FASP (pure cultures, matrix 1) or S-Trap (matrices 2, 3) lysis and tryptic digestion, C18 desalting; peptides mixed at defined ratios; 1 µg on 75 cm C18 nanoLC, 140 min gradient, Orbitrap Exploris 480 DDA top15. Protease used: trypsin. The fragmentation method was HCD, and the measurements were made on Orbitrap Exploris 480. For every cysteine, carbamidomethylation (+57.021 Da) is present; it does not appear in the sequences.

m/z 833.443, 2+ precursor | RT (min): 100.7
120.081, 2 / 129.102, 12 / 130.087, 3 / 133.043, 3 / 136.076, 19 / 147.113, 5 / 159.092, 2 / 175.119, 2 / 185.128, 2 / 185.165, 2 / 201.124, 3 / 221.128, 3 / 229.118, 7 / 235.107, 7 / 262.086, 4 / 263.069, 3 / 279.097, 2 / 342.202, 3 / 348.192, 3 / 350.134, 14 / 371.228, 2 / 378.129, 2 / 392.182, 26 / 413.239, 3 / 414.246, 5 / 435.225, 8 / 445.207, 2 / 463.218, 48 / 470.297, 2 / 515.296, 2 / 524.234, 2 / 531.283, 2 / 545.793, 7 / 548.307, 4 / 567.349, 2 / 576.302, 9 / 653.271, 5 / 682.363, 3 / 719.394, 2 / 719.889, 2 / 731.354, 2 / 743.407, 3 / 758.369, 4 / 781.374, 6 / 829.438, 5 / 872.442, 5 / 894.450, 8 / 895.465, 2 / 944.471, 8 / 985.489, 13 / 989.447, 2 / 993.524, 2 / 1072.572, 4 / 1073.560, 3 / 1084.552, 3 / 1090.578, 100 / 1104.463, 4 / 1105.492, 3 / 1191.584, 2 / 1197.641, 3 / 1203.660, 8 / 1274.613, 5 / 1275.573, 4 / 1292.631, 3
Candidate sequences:
#1 LDYAIPVLKEDFDK 99%
Formula: C78H120N16O24; Theoretical neutral mass: 1664.8661 Da; Intensity explained: 74%; Bonds covered: 10 of 13
Fragment annotation: imm. F (120.081); y1-H2O (129.102); y1-NH3 (130.087); imm. Y (136.076); y1 (147.113); int. AI (185.128); a2 (201.124); b2 (229.118); int. YA (235.107); int. DY (279.097); int. YAI (348.192); int. DYA (350.134); int. LKE (371.228); int. DFD (378.129); b3 (392.182); a4 (435.225); b4-H2O (445.207); b4 (463.218); int. VLKE (470.297); y4 (524.234); y9++ (545.793); a5 (548.307); int. PVLKE (567.349); b5 (576.302); y5 (653.271); y6 (781.374); y7 (894.450); y8 (993.524); y9-H2O (1072.572); y9-NH3 (1073.560); y9 (1090.578); y10 (1203.660)